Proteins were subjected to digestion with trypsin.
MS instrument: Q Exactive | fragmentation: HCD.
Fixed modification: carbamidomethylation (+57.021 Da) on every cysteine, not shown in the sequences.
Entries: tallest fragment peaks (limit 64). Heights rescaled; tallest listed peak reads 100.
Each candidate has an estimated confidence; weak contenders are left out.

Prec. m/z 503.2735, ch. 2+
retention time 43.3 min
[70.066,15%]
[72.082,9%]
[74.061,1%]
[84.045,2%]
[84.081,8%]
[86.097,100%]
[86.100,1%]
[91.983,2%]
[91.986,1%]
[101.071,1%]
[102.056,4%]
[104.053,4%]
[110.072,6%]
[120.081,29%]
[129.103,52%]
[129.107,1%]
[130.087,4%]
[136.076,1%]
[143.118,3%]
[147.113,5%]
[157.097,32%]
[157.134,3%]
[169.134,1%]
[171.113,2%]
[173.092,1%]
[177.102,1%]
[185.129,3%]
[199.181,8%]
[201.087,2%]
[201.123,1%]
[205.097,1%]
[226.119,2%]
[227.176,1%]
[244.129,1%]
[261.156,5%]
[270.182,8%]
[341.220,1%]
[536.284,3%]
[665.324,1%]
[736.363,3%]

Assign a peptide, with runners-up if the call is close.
{"[Carbamyl]-LLAEAGFNK": "90%"}

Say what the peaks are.
84.045: imm E-H2O; 84.081: imm K-NH3; 86.097: imm L/I; 102.056: imm E; 120.081: imm F; 129.103: a1+; 130.087: y1-NH3+; 147.113: y1+; 157.097: b1+; 157.134: int(LA-CO); 173.092: int(AE-CO); 177.102: int(GF-CO); 185.129: int(LA); 201.087: int(AE); 205.097: int(GF); 244.129: y2-NH3+; 261.156: y2+; 270.182: b2+; 341.220: b3+; 536.284: y5+; 665.324: y6+; 736.363: y7+

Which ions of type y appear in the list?
y1, y2, y5, y6 and y7.

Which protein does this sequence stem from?
Oligopeptide ABC transporter substrate-binding protein OppA (EAY07_03510, A0AAW4ACH6), residues 384 to 392 (other genes whose proteins hold it: 3).

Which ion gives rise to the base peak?
m/z 86.097: imm L/I, the immonium ion of leucine or isoleucine.

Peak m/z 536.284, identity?
It is y5+ at m/z 536.284: the last 5 residues (AGFNK), charge 1+.